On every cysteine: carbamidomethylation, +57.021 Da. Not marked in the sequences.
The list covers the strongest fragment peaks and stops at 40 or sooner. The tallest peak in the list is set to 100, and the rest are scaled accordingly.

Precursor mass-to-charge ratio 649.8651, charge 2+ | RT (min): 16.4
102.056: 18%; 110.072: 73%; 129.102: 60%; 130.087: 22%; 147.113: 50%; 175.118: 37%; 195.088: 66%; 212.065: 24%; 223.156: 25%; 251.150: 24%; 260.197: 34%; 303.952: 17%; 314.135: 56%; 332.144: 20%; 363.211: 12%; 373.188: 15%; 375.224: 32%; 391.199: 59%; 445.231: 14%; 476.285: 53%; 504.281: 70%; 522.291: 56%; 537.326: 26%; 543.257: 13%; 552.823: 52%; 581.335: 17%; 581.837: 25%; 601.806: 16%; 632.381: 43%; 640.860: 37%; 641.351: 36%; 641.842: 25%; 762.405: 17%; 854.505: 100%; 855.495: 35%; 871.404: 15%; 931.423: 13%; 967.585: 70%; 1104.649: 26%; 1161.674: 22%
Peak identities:
ion	m/z
y1 +R	175.118
y4 +PHK	537.326
y7 +GFL	854.505
y8 +L	967.585
y9 +H	1104.649
y9++	552.823
y10 +G	1161.674
y10++	581.335
b2 +HG	195.088
b3 +H	332.144
b4 +L	445.231
b7 +GFL	762.405
b3-H2O	314.135
prec-H2O++	640.860
prec-NH3++	641.351
int HL-CO	223.156
int HL	251.150
int PHK	363.211
H immonium	110.072
Best candidate: HGHLGFLPHKR
Confidence in the match: 99%
Formula: C60H91N21O12 | Theoretical neutral mass: 1297.7156 Da | Intensity explained: 51% | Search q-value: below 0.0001 | Protein match: Large ribosomal subunit protein uL3-like (Rpl3l, E9PWZ3) | Protein's organism: Mus musculus | Neutral mass: 1297.716 Da

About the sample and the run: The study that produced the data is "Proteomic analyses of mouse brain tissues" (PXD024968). Taxonomy: Mus musculus. Enzyme: trypsin. Which instrument and fragmentation? Q Exactive HF and HCD.